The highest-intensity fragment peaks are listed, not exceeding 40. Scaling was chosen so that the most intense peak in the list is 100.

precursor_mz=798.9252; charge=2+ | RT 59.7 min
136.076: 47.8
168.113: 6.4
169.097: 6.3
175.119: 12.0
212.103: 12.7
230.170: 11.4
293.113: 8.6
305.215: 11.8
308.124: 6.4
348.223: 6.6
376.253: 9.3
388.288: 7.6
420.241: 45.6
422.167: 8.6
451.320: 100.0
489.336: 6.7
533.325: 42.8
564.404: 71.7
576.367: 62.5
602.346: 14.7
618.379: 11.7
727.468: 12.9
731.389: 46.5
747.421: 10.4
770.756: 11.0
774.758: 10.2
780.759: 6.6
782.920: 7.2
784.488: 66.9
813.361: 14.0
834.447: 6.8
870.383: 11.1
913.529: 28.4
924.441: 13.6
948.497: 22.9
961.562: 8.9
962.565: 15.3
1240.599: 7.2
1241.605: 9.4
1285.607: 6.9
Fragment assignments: y1 = 451.320, y2 = 564.404, y3 = 727.468, y4 = 784.488, y5 = 913.529, b1 = 420.241, b2 = 533.325, b4 = 813.361, b5 = 870.383, immonium Y = 136.076, tag ion = 305.215
Putative peptide: (+304.21)-DIC(+47.98)EGYLK(+304.21)
Match confidence: 90%
Mods: a TMTpro tag on the N-terminus, trioxidation on C3 and a TMTpro tag on K8
Monoisotopic mass: 1595.8362 Da
Matched intensity: 55%
Bonds covered: 7 of 7
Protein match: Rho guanine nucleotide exchange factor 9 (Arhgef9, Q3UTH8)
Position in protein: 124-131
Precursor neutral mass: 1595.836 Da
Residues the ladder does not order: none

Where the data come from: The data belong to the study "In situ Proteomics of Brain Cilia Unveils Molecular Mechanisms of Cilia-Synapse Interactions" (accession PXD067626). The analysed material came from Mus musculus. Enzyme: trypsin. Fragmented by HCD.